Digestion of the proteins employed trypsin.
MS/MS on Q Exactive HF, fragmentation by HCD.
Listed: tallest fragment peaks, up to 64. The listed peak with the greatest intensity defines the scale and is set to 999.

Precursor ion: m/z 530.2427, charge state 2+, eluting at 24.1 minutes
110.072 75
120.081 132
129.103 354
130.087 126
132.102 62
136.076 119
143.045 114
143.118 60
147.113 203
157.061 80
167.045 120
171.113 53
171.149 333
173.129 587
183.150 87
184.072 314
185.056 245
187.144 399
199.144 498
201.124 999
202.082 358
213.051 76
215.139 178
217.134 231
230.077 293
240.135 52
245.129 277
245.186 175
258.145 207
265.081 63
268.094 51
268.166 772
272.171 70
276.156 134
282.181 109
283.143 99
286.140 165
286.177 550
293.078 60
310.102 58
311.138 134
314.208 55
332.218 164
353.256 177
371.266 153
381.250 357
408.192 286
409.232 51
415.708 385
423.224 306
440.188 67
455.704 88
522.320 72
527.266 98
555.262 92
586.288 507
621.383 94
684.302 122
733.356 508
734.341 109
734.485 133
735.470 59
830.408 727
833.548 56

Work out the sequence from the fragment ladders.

Taking the precursor at m/z 530.2427 with its charge of 2+, we get a neutral mass of 1058.471 Da.

y series from the C-terminal end, starting value H2O + H+ (19.018):
y1 147.113: +128.095 = K
y2 276.156: +129.043 = E
y3 423.224: +147.068 = F
y4 586.288: +163.064 = Y
y5 733.356: +147.068 = F
y6 830.408: +97.052 = P
Taking the last y ion from MH+ leaves 229.07 = perhaps D + N (order unknown)

These singly charged ions give only part of the sequence: [gap 229.07]PFYFEK.

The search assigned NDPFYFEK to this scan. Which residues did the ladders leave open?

ND weighs 229.070, for the gap of 229.07.
The whole peptide comes to 1058.471 Da, against 1058.471 measured.

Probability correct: 99%
Ions assigned:
120.081  F immonium
129.103  y1-H2O
130.087  y1-NH3
136.076  Y immonium
147.113  y1
202.082  a2
213.051  b2-NH3
230.077  b2
258.145  y2-H2O
276.156  y2
310.102  b3-NH3
408.192  PFY internal
415.708  y6++
423.224  y3
555.262  PFYF internal
586.288  y4
684.302  PFYFE internal
733.356  y5
830.408  y6